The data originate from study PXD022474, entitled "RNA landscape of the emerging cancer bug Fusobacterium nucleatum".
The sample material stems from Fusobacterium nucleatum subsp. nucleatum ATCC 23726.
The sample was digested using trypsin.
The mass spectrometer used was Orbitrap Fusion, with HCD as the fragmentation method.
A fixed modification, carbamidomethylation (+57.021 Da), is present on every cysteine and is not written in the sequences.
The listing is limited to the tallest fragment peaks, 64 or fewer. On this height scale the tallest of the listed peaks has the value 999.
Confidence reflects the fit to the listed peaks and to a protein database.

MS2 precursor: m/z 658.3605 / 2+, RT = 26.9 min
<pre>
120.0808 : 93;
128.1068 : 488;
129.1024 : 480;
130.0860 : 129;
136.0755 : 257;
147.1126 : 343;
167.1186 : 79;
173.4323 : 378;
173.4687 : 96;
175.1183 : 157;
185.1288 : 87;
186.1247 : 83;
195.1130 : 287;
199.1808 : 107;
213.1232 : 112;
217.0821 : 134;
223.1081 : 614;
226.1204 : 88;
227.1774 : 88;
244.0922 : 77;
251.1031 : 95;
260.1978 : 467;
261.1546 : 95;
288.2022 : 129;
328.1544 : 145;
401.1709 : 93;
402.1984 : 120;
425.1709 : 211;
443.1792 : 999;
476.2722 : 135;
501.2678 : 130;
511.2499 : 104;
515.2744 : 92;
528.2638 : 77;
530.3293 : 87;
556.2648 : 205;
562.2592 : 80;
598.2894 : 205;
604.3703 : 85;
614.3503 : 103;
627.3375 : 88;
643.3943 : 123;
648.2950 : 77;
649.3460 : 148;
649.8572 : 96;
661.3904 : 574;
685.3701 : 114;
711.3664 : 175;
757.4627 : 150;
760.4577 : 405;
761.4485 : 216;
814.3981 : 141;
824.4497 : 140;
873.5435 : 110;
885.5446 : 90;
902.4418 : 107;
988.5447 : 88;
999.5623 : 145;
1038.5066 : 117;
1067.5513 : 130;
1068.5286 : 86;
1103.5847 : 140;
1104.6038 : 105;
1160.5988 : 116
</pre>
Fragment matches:
  128.11 a1
  129.10 y1-H2O
  130.09 y1-NH3
  147.11 y1
  185.13 a2
  186.12 internal GK
  195.11 b2-H2O
  213.12 b2
  217.08 internal TD
  260.20 y2
  328.15 b3
  401.17 internal GDDL
  402.20 internal GKTD
  425.17 b4-H2O
  443.18 b4
  476.27 y4
  556.26 b5
  604.37 y5
  649.35 parent-H2O 2+
  649.86 parent-NH3 2+
  661.39 y6
  760.46 y7
  873.54 y8
  1038.51 b10-H2O
  1103.58 y10
  1160.60 y11
Best hit: [+42.0106]-IGDDLVGKTDLK - 0.85; alternatively something unlisted - 0.15
Precursor mass error: +2.5 ppm; Intensity explained: 55%; Cleavages seen: 10 of 11; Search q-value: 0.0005; Species: Fusobacterium nucleatum; Precursor neutral mass: 1314.706 Da; Stretches of unproven order: T9-D10